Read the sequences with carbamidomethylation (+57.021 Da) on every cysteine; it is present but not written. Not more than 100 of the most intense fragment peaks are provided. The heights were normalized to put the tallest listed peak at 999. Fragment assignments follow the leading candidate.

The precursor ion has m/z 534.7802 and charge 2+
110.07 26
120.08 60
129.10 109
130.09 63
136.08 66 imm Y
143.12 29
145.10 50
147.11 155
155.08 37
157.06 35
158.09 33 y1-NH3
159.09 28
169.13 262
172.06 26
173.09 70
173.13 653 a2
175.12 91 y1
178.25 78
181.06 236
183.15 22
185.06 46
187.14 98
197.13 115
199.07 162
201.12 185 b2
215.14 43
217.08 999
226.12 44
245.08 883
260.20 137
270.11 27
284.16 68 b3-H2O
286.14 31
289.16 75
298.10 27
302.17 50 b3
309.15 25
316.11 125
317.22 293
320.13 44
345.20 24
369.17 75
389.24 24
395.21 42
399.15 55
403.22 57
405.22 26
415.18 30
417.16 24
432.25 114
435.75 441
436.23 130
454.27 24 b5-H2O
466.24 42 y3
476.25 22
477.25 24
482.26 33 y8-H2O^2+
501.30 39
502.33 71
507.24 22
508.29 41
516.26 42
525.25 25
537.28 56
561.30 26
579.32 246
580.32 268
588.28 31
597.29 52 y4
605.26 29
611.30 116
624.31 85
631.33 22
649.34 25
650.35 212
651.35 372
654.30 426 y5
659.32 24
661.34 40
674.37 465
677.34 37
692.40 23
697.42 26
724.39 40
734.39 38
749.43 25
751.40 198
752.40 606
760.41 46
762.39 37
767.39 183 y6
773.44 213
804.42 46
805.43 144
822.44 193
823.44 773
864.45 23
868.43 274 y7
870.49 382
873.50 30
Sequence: SLTLGMYQR
Est. probability: 99%
PTMs: none | Precursor error: +2.3 ppm | Matched intensity: 17% | Cleavages seen: 6 of 8 | Neutral mass: 1067.546 Da | Order not fixed by the main ion series: S1-L2, Y7-Q8
Likely also present: DEATAFDGLK, 2+, precursor 533.75. Ions: y1 147.11, b2 245.08, y2 260.20, b3 316.11, y3 317.22, b4 417.16, y4 432.25, y5 579.32, y6 650.35, y7 751.40, y8 822.44

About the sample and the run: Source organism: Moorella thermoacetica ATCC 39073. Recorded for this sample: strain: ATCC 39073. The protease here was trypsin. Data were collected with HCD fragmentation on Orbitrap Fusion Lumos.